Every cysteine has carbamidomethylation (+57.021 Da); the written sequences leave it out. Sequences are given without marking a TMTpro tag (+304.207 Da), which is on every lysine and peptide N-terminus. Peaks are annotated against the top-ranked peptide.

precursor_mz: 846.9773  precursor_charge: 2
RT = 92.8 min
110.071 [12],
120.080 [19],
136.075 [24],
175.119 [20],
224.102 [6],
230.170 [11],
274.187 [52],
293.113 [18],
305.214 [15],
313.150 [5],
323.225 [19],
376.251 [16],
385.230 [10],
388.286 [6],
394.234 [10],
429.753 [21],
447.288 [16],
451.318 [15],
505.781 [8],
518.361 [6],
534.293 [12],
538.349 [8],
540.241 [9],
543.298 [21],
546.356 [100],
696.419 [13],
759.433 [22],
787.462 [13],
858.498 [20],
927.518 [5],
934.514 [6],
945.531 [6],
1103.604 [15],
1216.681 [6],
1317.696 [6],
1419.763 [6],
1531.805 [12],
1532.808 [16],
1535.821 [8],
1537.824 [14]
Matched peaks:
175.119	y1
274.187	y2
759.433	y7
1317.696	y13
376.251	b1
934.514	b7
1419.763	b12
305.214	tag ion
Sequence: AGSVSLDSVLADVR (prob. 90%)
Modifications: only the fixed ones
Molecular formula: C66[13C]7H126N18[15N]2O25
Monoisotopic mass: 1691.9379 Da
Share of listed intensity explained: 23%
Cleavages seen: 4 of 13
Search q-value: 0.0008
Protein match: Formin-like protein 1 (FMNL1, O95466)
Residues: 907-920
Measured neutral mass: 1691.940 Da

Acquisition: Origin (species): Homo sapiens. The digestion used trypsin. Measured on Orbitrap Exploris 480 (HCD).